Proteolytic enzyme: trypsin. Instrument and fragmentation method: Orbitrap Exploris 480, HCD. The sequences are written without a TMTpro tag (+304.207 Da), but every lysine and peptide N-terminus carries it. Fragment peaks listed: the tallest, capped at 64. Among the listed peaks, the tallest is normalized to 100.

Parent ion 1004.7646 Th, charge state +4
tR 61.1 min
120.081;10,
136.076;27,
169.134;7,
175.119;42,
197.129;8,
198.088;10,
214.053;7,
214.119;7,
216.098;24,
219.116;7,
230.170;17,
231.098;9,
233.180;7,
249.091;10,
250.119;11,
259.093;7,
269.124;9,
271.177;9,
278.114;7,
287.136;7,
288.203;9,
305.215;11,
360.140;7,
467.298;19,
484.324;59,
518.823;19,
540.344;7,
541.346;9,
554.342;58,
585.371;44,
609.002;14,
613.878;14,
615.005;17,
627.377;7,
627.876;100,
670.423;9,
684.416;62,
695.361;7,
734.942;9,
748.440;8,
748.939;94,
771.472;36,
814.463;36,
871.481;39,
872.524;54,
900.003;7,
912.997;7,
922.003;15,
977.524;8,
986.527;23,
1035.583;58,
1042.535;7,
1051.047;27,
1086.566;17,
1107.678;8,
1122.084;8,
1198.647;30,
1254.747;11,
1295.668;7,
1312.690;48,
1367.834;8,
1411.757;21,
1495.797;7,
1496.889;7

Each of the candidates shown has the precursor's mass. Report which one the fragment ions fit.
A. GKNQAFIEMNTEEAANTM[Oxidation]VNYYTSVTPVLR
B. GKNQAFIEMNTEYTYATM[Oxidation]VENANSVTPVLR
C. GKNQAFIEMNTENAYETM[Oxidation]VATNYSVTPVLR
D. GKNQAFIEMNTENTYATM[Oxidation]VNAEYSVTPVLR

GKNQAFIEMNTEEAANTM[Oxidation]VNYYTSVTPVLR, labeled A. Match counts for b and y ions: 25 for A, 18 for B, 18 for C and 18 for D.

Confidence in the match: almost certain
Fragment assignments: {"120.081": "immonium F", "136.076": "immonium Y", "169.134": "PV-CO internal", "175.119": "y1", "197.129": "PV internal", "198.088": "NT-H2O internal", "214.119": "VN internal", "216.098": "NT internal", "231.098": "TE internal", "249.091": "TM[Oxidation] internal", "250.119": "NY-CO internal", "259.093": "EE internal", "269.124": "ANT-H2O internal", "271.177": "y2-NH3", "278.114": "NY internal", "287.136": "ANT internal", "288.203": "y2", "305.215": "intact tag", "360.140": "TEE internal", "467.298": "y4-NH3", "484.324": "y4", "518.823": "b4++", "554.342": "b5++", "585.371": "y5", "627.876": "b6++", "684.416": "b7++", "748.939": "b8++", "771.472": "y7", "814.463": "b9++", "871.481": "b10++", "872.524": "y8", "912.997": "b11-H2O++", "922.003": "b11++", "977.524": "b12-H2O++", "986.527": "b12++", "1035.583": "y9", "1042.535": "b13-NH3++", "1051.047": "b13++", "1086.566": "b14++", "1107.678": "b5", "1122.084": "b15++", "1198.647": "y10", "1254.747": "b6", "1295.668": "y11-NH3", "1312.690": "y11", "1367.834": "b7", "1411.757": "y12"}